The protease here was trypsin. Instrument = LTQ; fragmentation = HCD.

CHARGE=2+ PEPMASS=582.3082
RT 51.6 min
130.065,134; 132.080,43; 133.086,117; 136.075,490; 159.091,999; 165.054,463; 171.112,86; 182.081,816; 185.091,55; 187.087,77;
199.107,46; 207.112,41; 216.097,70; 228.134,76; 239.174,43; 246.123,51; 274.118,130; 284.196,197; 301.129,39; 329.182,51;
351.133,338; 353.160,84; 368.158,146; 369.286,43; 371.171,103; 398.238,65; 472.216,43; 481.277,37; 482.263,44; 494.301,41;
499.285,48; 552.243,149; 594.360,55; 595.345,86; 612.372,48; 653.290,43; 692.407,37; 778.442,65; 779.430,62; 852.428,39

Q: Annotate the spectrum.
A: 136.075: immonium Y, 159.091: immonium W, 171.112: b2+, 182.081: y1+, 185.091: internal PS, 199.107: internal TP, 216.097: internal NT, 228.134: internal LN, 246.123: internal SW-CO, 274.118: internal SW, 284.196: b3+, 329.182: internal LNT, 353.160: internal PSW-H2O, 368.158: y2+, 371.171: internal PSW, 398.238: internal GILN, 472.216: internal TPSW, 494.301: b5-NH3+, 552.243: y4+, 594.360: b6-H2O+, 595.345: b6-NH3+, 612.372: b6+, 653.290: y5+, 778.442: b8-H2O+, 779.430: b8-NH3+

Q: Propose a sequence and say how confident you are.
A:
  IGILNTPSWY: very high, 99%

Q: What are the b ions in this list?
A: b2, b3 and b6.

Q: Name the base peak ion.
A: At m/z 159.091 the ion is immonium W, which denotes the immonium ion of tryptophan.

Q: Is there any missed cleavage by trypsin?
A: Missed sites: 0.

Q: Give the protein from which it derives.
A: Photosystem I chlorophyll a/b-binding protein 2, chloroplastic (LHCA2, Q9SYW8), residues 117 to 126 (not unique: other genes encoding it, 1).